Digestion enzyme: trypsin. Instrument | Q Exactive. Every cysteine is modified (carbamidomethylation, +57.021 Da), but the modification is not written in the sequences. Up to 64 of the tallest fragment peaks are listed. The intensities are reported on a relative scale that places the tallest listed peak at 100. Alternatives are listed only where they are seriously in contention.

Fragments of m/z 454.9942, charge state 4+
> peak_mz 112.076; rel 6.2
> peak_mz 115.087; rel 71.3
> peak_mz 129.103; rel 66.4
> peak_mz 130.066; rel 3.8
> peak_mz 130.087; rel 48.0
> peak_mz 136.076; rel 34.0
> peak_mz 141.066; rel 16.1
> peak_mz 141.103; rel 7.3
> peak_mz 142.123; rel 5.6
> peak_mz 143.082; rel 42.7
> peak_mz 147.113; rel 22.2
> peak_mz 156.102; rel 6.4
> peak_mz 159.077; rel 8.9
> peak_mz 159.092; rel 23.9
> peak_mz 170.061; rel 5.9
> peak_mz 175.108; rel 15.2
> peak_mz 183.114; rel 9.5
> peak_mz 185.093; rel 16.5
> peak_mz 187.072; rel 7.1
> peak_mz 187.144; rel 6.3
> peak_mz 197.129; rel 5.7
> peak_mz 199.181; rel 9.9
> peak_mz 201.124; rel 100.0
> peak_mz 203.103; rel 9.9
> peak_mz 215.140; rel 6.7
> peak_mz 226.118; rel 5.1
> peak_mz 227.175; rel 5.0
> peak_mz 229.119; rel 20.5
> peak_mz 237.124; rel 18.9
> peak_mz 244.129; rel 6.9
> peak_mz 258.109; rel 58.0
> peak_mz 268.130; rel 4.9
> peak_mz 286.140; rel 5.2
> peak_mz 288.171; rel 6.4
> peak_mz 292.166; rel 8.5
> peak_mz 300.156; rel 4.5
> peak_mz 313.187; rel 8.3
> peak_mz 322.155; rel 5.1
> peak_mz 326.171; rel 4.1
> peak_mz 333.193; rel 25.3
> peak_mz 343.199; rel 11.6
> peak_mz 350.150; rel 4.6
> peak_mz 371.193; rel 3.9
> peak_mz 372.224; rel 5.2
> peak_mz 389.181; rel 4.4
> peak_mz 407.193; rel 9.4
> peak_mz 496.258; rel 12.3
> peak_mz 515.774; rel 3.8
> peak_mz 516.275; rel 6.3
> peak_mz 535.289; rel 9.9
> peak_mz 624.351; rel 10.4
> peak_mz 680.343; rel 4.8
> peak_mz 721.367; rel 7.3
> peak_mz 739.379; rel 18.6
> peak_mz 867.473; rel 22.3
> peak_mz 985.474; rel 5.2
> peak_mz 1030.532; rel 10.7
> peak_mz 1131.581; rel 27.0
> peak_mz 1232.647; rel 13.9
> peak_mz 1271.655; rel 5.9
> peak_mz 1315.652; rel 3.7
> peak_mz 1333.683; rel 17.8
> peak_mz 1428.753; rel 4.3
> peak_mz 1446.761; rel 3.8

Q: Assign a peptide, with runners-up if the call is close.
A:
  AADLLTTTYKDKYWK (confidence 0.99)

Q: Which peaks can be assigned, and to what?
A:
147.113  y1
333.193  y2
496.258  y3
624.351  y4
739.379  y5
867.473  y6
1030.532  y7
515.774  y7^2+
1131.581  y8
1333.683  y10
1446.761  y11
143.082  b2
258.109  b3
371.193  b4
129.103  y1-18
130.087  y1-17
721.367  y5-18
1428.753  y11-18
115.087  a2
343.199  a4
159.077  internal AD-28
175.108  internal TT-28
185.093  internal TT-18
187.072  internal AD
187.144  internal LT-28
197.129  internal LT-18
199.181  internal LL-28
201.124  internal DL-28
203.103  internal TT
215.140  internal LT
227.175  internal LL
229.119  internal DL
244.129  internal KD
292.166  internal YK
300.156  internal ADL
322.155  internal YW-28
350.150  internal YW
372.224  internal KDK
407.193  internal YKD
535.289  internal YKDK
136.076  immonium Y
159.092  immonium W

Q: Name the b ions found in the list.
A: b2, b3 and b4.

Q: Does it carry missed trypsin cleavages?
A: No cut occurred after K10 and K12, so the count is 2.

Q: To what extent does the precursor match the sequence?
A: Since the calculated m/z is 454.9925, the error works out to +3.8 ppm.